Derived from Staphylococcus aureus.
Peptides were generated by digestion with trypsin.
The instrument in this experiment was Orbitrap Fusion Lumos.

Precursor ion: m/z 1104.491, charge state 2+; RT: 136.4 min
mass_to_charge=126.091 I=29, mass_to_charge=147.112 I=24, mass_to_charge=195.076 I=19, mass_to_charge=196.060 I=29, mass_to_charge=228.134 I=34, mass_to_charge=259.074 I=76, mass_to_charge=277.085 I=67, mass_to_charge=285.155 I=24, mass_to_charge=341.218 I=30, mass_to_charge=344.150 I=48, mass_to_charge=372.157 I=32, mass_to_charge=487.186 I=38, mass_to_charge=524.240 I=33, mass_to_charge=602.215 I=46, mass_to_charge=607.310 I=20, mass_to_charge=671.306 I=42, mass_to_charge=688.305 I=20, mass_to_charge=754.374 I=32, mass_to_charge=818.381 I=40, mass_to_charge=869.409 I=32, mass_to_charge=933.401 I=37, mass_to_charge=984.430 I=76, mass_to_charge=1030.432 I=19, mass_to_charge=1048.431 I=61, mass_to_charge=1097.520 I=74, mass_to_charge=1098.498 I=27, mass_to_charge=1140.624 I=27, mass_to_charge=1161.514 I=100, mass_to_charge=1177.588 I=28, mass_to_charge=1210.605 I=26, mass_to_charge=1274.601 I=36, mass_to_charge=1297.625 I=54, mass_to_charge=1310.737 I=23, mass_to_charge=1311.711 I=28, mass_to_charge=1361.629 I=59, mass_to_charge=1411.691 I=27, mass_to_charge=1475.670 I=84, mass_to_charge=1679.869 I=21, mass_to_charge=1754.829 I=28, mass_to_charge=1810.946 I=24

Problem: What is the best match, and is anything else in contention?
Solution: EM(ox)IDDLNSIIDDFFM(ox)ETK
Conf.: 99%
Other candidates: -

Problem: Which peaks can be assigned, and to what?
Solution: 147.112: y1, 524.240: y4, 671.306: y5, 818.381: y6, 933.401: y7, 1048.431: y8, 1161.514: y9, 1274.601: y10, 1361.629: y11, 1475.670: y12, 277.085: b2, 607.310: y5-CH4SO, 754.374: y6-CH4SO, 869.409: y7-CH4SO, 984.430: y8-CH4SO, 1097.520: y9-CH4SO, 1210.605: y10-CH4SO, 1297.625: y11-CH4SO, 259.074: b2-H2O, 372.157: b3-H2O, 487.186: b4-H2O, 602.215: b5-H2O, 1030.432: b9-NH3, 228.134: LN internal

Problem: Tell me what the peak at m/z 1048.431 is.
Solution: m/z 1048.431 = y8; the last 8 residues (DDFFMETK), charge 1+.

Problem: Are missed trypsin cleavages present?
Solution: No.